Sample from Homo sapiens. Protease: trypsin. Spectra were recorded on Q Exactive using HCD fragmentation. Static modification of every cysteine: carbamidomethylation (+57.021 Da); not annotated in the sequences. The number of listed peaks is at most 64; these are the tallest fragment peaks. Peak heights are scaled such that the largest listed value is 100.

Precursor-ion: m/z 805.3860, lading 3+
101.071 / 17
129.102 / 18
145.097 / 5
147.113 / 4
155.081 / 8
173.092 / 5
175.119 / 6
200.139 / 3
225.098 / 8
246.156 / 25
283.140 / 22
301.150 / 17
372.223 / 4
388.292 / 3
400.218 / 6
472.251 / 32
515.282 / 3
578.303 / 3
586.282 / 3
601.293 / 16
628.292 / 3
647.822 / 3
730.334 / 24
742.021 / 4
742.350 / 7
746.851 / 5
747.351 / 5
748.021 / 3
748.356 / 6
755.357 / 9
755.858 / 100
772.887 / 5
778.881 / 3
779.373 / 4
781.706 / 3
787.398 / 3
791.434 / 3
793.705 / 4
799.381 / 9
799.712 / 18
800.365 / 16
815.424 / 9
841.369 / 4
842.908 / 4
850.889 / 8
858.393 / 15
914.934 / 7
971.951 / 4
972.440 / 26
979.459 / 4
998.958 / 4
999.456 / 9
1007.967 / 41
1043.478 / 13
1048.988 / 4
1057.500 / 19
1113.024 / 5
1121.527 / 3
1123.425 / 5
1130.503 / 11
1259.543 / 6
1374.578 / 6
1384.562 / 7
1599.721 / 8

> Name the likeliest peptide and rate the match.
  ATQVGEKTPKDESANQEEPEAR	very strong, 99%

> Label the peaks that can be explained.
175.12: y1+ | 246.16: y2+ | 472.25: y4+ | 601.29: y5+ | 730.33: y6+ | 858.39: y7+ | 972.44: y8+ | 1043.48: y9+ | 1130.50: y10+ | 1259.54: y11+ | 1374.58: y12+ | 1599.72: y14+ | 800.37: y14++ | 850.89: y15++ | 914.93: y16++ | 979.46: y17++ | 1007.97: y18++ | 1057.50: y19++ | 1121.53: y20++ | 748.02: y20+++ | 781.71: y21+++ | 173.09: b2+ | 301.15: b3+ | 400.22: b4+ | 586.28: b6+ | 815.42: b8+ | 578.30: b11++ | 778.88: b15++ | 842.91: b16++ | 971.95: b18++ | 841.37: y7-NH3+ | 998.96: y18-H2O++ | 999.46: y18-NH3++ | 1048.99: y19-NH3++ | 1113.02: y20-NH3++ | 155.08: b2-H2O+ | 283.14: b3-H2O+ | 145.10: a2+ | 372.22: a4+ | 799.38: precursor-H2O+++ | 799.71: precursor-NH3+++ | 628.29: PKDESA internal | 101.07: immonium Q | 748.36: y20+++ iso1